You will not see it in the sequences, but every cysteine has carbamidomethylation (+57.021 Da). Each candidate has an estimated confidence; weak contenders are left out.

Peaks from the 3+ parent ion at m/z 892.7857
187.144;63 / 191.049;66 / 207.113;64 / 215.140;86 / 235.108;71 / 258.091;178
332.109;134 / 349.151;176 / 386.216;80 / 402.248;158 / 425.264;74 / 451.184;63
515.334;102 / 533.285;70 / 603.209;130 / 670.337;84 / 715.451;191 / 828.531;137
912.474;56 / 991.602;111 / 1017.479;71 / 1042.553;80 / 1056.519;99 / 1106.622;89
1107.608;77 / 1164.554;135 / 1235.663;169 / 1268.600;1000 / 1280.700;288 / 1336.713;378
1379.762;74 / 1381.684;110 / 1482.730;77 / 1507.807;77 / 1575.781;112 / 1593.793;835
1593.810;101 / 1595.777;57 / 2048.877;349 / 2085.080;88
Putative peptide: ITFTNEEFLVTLPDGSEIHFPNR, probability 90%
PTMs: none; Theoretical neutral mass: 2675.3231 Da; Share of listed intensity explained: 27%; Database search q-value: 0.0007; Precursor neutral mass: 2675.335 Da; Residues whose order the peaks leave open: I1-T2, F3-V10, P13-D14, G15-S16, E17-I18, P21-R23
Peak annotations: 187.144 -> a2 | 215.140 -> b2 | 386.216 -> y3 | 533.285 -> y4 | 670.337 -> y5 | 912.474 -> y7 | 1056.519 -> y9 | 1268.600 -> y11 | 1381.684 -> y12 | 1482.730 -> y13

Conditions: The material is from Danio rerio. Recorded for this sample: material: regenerating mandible tissue. Enzymatic digestion was performed using trypsin. The spectra were recorded on Q Exactive HF. The peak lists were processed by MaxQuant, which moves fragments of known charge to their 1+ m/z.